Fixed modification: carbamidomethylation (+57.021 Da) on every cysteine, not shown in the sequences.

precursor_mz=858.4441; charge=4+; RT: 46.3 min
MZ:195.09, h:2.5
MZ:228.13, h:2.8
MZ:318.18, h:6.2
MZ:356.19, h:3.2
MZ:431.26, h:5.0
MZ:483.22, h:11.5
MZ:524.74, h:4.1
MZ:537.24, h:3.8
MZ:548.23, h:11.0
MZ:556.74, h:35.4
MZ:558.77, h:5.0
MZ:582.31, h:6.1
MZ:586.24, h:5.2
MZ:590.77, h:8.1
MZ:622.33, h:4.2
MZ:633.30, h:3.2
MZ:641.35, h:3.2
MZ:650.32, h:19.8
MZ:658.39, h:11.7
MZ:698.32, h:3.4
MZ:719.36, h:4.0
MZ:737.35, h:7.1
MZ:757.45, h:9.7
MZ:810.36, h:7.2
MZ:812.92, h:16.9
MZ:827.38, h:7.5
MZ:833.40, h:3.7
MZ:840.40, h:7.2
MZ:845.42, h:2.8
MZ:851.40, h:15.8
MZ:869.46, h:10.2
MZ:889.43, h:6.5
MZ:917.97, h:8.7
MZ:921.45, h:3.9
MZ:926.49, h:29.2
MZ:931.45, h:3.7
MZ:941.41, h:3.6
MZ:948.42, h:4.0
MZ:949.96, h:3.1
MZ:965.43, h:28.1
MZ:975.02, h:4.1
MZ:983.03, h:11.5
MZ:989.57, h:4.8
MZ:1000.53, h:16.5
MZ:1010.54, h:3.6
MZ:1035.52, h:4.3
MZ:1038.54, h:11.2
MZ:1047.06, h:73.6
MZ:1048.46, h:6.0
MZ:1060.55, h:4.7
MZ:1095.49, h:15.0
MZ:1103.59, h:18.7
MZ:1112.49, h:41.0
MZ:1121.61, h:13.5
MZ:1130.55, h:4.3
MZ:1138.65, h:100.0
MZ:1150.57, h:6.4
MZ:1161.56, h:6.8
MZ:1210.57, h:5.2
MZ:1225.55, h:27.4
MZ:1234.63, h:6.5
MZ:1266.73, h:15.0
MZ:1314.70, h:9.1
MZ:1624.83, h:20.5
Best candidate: GHLDNISNNM[Oxidation]LIGAINIDNEKPNAVVNLLNGK
Reliability: 0.99
Modified residues: oxidation on M10
Chemical formula: C146H244N44O49S
Monoisotopic mass: 3429.7675 Da
Mass error: -5.9 ppm
Intensity explained: 77%
Cleavages seen: 20 of 31
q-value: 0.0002
Observed mass: 3429.747 Da
Peak identities:
MZ:195.09, h:2.5, annotation:b2+
MZ:228.13, h:2.8, annotation:int. NI
MZ:318.18, h:6.2, annotation:y3+
MZ:356.19, h:3.2, annotation:int. GAIN
MZ:431.26, h:5.0, annotation:y4+
MZ:483.22, h:11.5, annotation:b9++
MZ:524.74, h:4.1, annotation:none
MZ:537.24, h:3.8, annotation:b5+
MZ:548.23, h:11.0, annotation:b10-NH3++
MZ:556.74, h:35.4, annotation:b10++
MZ:558.77, h:5.0, annotation:none
MZ:582.31, h:6.1, annotation:none
MZ:586.24, h:5.2, annotation:none
MZ:590.77, h:8.1, annotation:none
MZ:622.33, h:4.2, annotation:a6+
MZ:633.30, h:3.2, annotation:b6-NH3+
MZ:641.35, h:3.2, annotation:y6-NH3+
MZ:650.32, h:19.8, annotation:b6+
MZ:658.39, h:11.7, annotation:y6+
MZ:698.32, h:3.4, annotation:b13++
MZ:719.36, h:4.0, annotation:none
MZ:737.35, h:7.1, annotation:b7+
MZ:757.45, h:9.7, annotation:y7+
MZ:810.36, h:7.2, annotation:none
MZ:812.92, h:16.9, annotation:y15++
MZ:827.38, h:7.5, annotation:none
MZ:833.40, h:3.7, annotation:b8-H2O+
MZ:840.40, h:7.2, annotation:none
MZ:845.42, h:2.8, annotation:none
MZ:851.40, h:15.8, annotation:b8+
MZ:869.46, h:10.2, annotation:y16++
MZ:889.43, h:6.5, annotation:none
MZ:917.97, h:8.7, annotation:y17-NH3++
MZ:921.45, h:3.9, annotation:none
MZ:926.49, h:29.2, annotation:y17++
MZ:931.45, h:3.7, annotation:none
MZ:941.41, h:3.6, annotation:none
MZ:948.42, h:4.0, annotation:b9-NH3+
MZ:949.96, h:3.1, annotation:none
MZ:965.43, h:28.1, annotation:b9+
MZ:975.02, h:4.1, annotation:none
MZ:983.03, h:11.5, annotation:y18++
MZ:989.57, h:4.8, annotation:none
MZ:1000.53, h:16.5, annotation:none
MZ:1010.54, h:3.6, annotation:none
MZ:1035.52, h:4.3, annotation:none
MZ:1038.54, h:11.2, annotation:b29+++
MZ:1047.06, h:73.6, annotation:y20++
MZ:1048.46, h:6.0, annotation:none
MZ:1060.55, h:4.7, annotation:none
MZ:1095.49, h:15.0, annotation:none
MZ:1103.59, h:18.7, annotation:y21++
MZ:1112.49, h:41.0, annotation:b10+
MZ:1121.61, h:13.5, annotation:y11-NH3+
MZ:1130.55, h:4.3, annotation:none
MZ:1138.65, h:100.0, annotation:y11+
MZ:1150.57, h:6.4, annotation:none
MZ:1161.56, h:6.8, annotation:none
MZ:1210.57, h:5.2, annotation:none
MZ:1225.55, h:27.4, annotation:b11+
MZ:1234.63, h:6.5, annotation:none
MZ:1266.73, h:15.0, annotation:y12+
MZ:1314.70, h:9.1, annotation:none
MZ:1624.83, h:20.5, annotation:y15+

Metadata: Sample organism: Polytomella sp. SAG 198.80. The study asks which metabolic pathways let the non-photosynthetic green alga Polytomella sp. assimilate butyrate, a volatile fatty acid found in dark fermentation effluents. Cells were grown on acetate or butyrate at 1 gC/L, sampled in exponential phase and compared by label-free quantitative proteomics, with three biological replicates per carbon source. Conditions of this sample: strain: SAG 198.80; material: cells; medium: HAP medium with acetate (1 gC/L); time: exponential growth phase. Digested with trypsin. Measured on Q Exactive HF.